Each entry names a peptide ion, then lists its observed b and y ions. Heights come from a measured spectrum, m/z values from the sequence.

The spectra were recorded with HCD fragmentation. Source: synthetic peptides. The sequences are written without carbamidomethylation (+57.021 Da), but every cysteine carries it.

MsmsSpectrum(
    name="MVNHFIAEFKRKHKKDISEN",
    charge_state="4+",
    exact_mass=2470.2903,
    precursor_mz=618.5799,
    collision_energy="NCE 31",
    mz_array=[133.06,231.12,241.61,262.10,315.15,345.16,349.14,371.69,462.22,471.73,482.22,485.75,510.62,553.64,577.32,589.66,627.85,629.29,632.36,664.03,670.70,687.36,691.90,705.34,708.39,709.72,737.41,747.73,751.41,765.43,780.42,780.76,813.41,829.95,833.44,865.47,883.99,922.01,942.45,995.55],
    intensity_array=[86,21,1,4,2,5,2,1,2,1,9,2,6,1,4,3,1,13,4,6,5,2,5,3,12,15,27,39,5,10,76,100,4,6,3,14,2,6,4,7],
    label=["y1","b2","b4^2","y2","b5^2","b3","y3","b6^2","y4","b8^2","b4","y8^2","y12^3","y13^3","y14^3","b14^3","y10^2","b5","b15^3","y16^3","b16^3","b11^2","y11^2","y6","b17^3","y17^3","b18^3","y18^3","b12^2","y12^2","b19^3","y19^3","b7","y13^2","y7","y14^2","b14^2","y15^2","b8","y16^2"]
)

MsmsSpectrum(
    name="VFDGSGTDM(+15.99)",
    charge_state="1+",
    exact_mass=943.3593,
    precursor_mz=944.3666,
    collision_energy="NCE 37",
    mz_array=[166.05,247.14,281.08,362.17,382.13,439.15,506.22,526.18,583.20],
    intensity_array=[83,15,100,9,40,5,2,4,5],
    label=["y1","b2","y2","b3","y3","y4","b5","y5","y6"]
)

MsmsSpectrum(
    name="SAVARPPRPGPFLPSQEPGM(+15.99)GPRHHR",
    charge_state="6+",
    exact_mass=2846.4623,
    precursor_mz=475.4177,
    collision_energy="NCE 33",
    mz_array=[159.08,175.12,225.12,258.14,312.18,321.83,329.18,351.70,354.18,380.21,411.90,418.25,449.24,453.73,482.24,485.28,495.29,501.24,530.76,543.81,595.29,617.35,659.32,673.89,702.83,722.41,765.93,829.96,835.49,840.44],
    intensity_array=[7,21,1,3,3,1,1,2,15,11,2,2,5,3,15,6,33,10,78,5,8,100,8,51,14,2,6,2,2,2],
    label=["b2","y1","y3^2","b3","y2","y8^3","b4","y5^2","y9^3","y6^2","b12^3","b8^2","y3","y7^2","y8^2","b5","b10^2","y13^3","y9^2","b11^2","y10^2","b12^2","y11^2","b13^2","y12^2","b14^2","b15^2","b16^2","b8","y22^3"]
)

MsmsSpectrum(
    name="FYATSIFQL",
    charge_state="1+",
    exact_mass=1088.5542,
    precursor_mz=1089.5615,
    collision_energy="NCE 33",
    mz_array=[132.10,260.16,311.14,382.18,407.23,483.22,570.26,683.34],
    intensity_array=[2,20,100,62,12,22,12,6],
    label=["y1","y2","b2","b3","y3","b4","b5","b6"]
)

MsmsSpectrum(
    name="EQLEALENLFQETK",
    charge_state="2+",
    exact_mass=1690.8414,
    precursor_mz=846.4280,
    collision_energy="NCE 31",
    mz_array=[147.11,248.16,258.11,371.19,377.20,505.26,571.27,652.33,684.36,765.41,879.46,1008.50,1040.53,1121.58,1192.62,1321.66],
    intensity_array=[28,19,100,26,22,36,16,49,10,19,49,74,11,59,75,46],
    label=["y1","y2","b2","b3","y3","y4","b5","y5","b6","y6","y7","y8","b9","y9","y10","y11"]
)

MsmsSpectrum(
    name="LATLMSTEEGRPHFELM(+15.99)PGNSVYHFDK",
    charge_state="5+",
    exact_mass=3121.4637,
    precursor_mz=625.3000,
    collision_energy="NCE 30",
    mz_array=[147.11,185.13,262.14,286.18,355.17,409.21,505.24,546.27,582.28,709.33,808.40,850.39,865.06,895.43,908.74,1009.47,1066.50,1163.55],
    intensity_array=[34,97,21,39,7,38,7,44,85,94,30,12,25,38,35,37,29,100],
    label=["y1","b2","y2","b3","y5^2","y3","y8^2","y4","y10^2","y5","y6","y14^2","y22^3","y7","y23^3","y8","y9","y10"]
)

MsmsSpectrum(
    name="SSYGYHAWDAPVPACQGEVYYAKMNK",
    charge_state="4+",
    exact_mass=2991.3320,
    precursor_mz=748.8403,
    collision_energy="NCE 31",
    mz_array=[147.11,175.07,261.16,377.70,392.20,395.16,459.23,508.77,520.29,534.21,553.59,569.73,591.33,601.80,618.26,665.83,667.79,695.28,743.02,745.84,754.39,766.32,781.36,812.38,829.89,879.42,917.45,927.95,952.39,963.47,1016.52,1067.42,1138.46,1145.57,1202.59,1330.65,1334.58,1490.68,1561.71,1658.77],
    intensity_array=[5,8,10,2,10,1,3,2,8,4,29,7,11,3,15,2,1,4,1,15,13,10,9,2,100,5,14,6,4,3,6,11,37,2,8,3,8,2,1,2],
    label=["y1","b2","y2","y6^2","y3","b4","y7^2","y8^2","y4","b9^2","y14^3","b10^2","y5","y10^2","b11^2","y11^2","b12^2","b6","y19^3","y12^2","y6","b7","y13^2","y21^3","y14^2","y15^2","y7","y16^2","b8","y17^2","y8","b9","b10","y9","y10","y11","b12","y12","y13","y14"]
)

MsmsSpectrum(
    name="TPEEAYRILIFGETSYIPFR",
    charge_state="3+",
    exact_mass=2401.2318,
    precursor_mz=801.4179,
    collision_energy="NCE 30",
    mz_array=[199.11,419.24,424.20,480.74,532.32,537.28,593.83,667.36,695.39,782.42,883.47,938.01,973.53,1012.51,1038.05,1069.53,1073.56,1102.57,1186.65,1216.60,1329.68],
    intensity_array=[41,76,18,44,44,87,42,23,62,89,70,26,54,29,58,100,67,80,58,66,23],
    label=["b2","y3","b7^2","b8^2","y4","b9^2","b10^2","b11^2","y5","y6","y7","y15^2","y16^2","y8","y17^2","y9","b9","y18^2","b10","y10","y11"]
)

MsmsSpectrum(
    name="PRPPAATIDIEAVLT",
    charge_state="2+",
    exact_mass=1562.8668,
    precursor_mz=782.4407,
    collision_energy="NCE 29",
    mz_array=[120.07,233.15,254.16,332.22,460.25,516.80,519.30,581.32,590.34,616.84,666.37,691.39,722.91,804.47,919.50,1032.58,1116.61,1161.63,1232.66,1310.72,1331.73],
    intensity_array=[2,13,9,1,26,15,2,59,4,100,26,4,12,5,20,7,1,8,23,1,20],
    label=["y1","y2","b2","y3","b9^2","b10^2","b5","b11^2","b6","b12^2","b13^2","b7","b14^2","b8","b9","b10","y11","b11","b12","y13","b13"]
)

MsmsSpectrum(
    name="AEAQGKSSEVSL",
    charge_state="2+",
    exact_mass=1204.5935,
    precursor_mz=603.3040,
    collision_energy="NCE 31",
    mz_array=[132.10,201.09,219.13,272.12,400.18,537.76,585.30,672.33,806.43,888.41,987.47,1005.52],
    intensity_array=[24,62,100,12,7,8,9,10,25,53,19,22],
    label=["y1","b2","y2","b3","b4","b11^2","b6","b7","y8","b9","b10","y10"]
)

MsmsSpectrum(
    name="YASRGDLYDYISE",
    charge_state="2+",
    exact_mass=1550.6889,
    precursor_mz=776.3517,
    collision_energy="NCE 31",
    mz_array=[148.06,235.09,322.14,348.18,382.19,463.72,478.24,511.24,521.24,535.26,602.77,650.29,702.83,763.37,926.44,1041.46,1204.53,1317.60,1317.61,1388.63,1404.64],
    intensity_array=[19,63,1,3,1,1,2,1,19,1,3,11,1,11,10,100,57,18,18,1,1],
    label=["y1","y2","b3","y3","b7^2","b8^2","b4","y4","b9^2","b5","b10^2","b6","b12^2","b7","b8","b9","b10","y11","b11","y12","b12"]
)

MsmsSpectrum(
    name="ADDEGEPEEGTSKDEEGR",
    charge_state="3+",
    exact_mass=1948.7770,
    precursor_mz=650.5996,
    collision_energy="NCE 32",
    mz_array=[187.07,232.14,302.10,361.18,431.14,490.23,554.25,605.25,618.77,667.30,760.33,820.38,824.85,882.36,939.88,978.45,1107.49],
    intensity_array=[11,5,18,4,3,5,10,6,11,100,33,8,7,14,5,7,5],
    label=["b2","y2","b3","y3","b4","y4","y10^2","y5","y11^2","y12^2","y14^2","y7","y15^2","y16^2","y17^2","y9","y10"]
)